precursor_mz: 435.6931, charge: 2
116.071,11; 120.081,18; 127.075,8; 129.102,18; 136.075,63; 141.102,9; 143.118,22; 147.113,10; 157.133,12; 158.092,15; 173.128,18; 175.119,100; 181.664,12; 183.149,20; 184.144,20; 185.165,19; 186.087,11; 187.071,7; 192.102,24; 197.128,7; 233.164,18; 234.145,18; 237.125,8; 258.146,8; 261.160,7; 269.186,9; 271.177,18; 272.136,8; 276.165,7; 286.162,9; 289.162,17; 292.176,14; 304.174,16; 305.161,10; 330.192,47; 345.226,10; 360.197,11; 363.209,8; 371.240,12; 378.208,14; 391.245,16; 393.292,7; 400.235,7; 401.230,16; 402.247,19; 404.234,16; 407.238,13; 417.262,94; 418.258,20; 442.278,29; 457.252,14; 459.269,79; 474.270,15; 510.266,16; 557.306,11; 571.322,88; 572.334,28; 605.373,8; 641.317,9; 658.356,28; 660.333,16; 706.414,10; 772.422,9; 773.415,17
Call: NDMSFTR (90%)
Monoisotopic mass: 869.3702 Da
Mass error: +1.7 ppm
Protein: UvrABC system protein B (uvrB, P9WFC7)
Organism: Mycobacterium tuberculosis
Stretches of unproven order: N1-D2, S4-F5
Fragment assignments: 120.081 is immonium F | 158.092 is y1-NH3 | 175.119 is y1 | 276.165 is y2 | 510.266 is y4 | 641.317 is y5
Probably mixed in: VLTDAPVR, charge 2, m/z 435.76; its peaks: 371.240 is y3 | 442.278 is y4 | 557.306 is y5 | 658.356 is y6

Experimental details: This one is from Mycobacterium tuberculosis H37Rv. The peptides come from proteins digested with trypsin. The experiment used Orbitrap Eclipse as its mass spectrometer.